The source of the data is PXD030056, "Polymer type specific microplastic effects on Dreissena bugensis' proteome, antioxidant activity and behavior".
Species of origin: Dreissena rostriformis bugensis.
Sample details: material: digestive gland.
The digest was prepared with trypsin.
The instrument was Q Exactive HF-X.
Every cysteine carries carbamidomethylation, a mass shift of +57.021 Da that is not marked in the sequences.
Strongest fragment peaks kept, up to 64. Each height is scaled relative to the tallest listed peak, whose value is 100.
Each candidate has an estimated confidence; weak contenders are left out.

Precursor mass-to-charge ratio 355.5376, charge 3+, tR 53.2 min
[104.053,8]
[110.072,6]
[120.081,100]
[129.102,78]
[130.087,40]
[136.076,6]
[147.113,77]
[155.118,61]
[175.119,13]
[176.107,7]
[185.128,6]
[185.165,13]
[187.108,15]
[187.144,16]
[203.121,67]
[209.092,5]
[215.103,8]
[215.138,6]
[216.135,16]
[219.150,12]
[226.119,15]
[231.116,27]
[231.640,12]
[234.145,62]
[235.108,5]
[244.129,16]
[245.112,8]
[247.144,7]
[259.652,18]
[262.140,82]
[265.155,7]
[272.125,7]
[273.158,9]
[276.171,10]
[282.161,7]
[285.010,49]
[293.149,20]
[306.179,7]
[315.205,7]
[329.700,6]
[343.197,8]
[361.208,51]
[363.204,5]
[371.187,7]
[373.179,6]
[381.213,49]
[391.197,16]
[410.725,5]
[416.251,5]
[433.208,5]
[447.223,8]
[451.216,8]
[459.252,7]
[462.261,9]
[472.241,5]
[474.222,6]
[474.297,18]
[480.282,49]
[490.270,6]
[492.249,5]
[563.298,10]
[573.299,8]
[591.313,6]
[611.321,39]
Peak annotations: 120.081 = imm. F | 262.140 = y2 | 129.102 = y1-H2O | 147.113 = y1 | 361.208 = y3 | 130.087 = y1-NH3 | 474.297 = y4 | 244.129 = y2-H2O | 391.197 = b3 | 276.171 = b2 | 245.112 = y2-NH3 | 343.197 = y3-H2O | 573.299 = b5-H2O | 490.270 = b4 | 591.313 = b5 | 363.204 = a3
Best match: FKDVTLVDK, 0.99
PTMs: none
Formula: C49H81N11O15
Mass error: -0.4 ppm
Cleavages seen: 7 of 8
Source protein: serine--tRNA ligase (DPMN_004336, A0A9D4MSH3)
Residues: 27-35
Observed mass: 1063.591 Da
Residues whose order the peaks leave open: F1-K2